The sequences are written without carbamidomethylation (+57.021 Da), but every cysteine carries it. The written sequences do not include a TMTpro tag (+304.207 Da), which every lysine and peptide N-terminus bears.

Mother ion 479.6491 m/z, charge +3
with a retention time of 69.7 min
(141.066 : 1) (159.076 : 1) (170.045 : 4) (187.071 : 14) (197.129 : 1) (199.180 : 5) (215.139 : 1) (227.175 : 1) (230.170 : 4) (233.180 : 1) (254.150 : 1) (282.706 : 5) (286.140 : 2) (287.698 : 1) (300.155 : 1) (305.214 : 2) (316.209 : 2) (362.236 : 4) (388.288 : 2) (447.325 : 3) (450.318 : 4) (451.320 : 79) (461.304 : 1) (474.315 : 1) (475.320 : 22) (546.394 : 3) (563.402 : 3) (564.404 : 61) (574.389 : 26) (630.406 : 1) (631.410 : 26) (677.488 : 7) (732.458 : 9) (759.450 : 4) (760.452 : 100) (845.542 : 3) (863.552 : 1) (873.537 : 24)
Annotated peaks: 159.08 [int(GE-28)] | 187.07 [int(GE)] | 199.18 [int(II-28)] | 227.18 [int(II)] | 282.71 [y2^2+] | 286.14 [int(VGE)] | 300.16 [int(GEI)] | 305.21 [tag ion] | 362.24 [b1] | 447.33 [a2] | 451.32 [y1] | 475.32 [b2] | 546.39 [a3] | 564.40 [y2] | 574.39 [b3] | 631.41 [b4] | 677.49 [y3] | 732.46 [a5] | 760.45 [b5] | 845.54 [y5-18] | 863.55 [y5] | 873.54 [b6]
Suggested sequence: GLVGEIIK [very high, 99%]
Monoisotopic mass: 1435.9259 Da
Precursor error: -0.3 ppm
Cleavages seen: 7 of 7
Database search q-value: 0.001
Measured neutral mass: 1435.925 Da

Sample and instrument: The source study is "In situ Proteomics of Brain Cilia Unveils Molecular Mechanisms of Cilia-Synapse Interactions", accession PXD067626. The sample was taken from Mus musculus. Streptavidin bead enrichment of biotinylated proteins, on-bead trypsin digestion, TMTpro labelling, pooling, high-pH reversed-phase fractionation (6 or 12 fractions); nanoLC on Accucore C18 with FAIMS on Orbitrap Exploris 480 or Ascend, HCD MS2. Conditions of this sample: extract: streptavidin-enriched biotinylated proteins; fraction: fraction 8. Digestion protease: trypsin. Spectra were acquired by HCD fragmentation.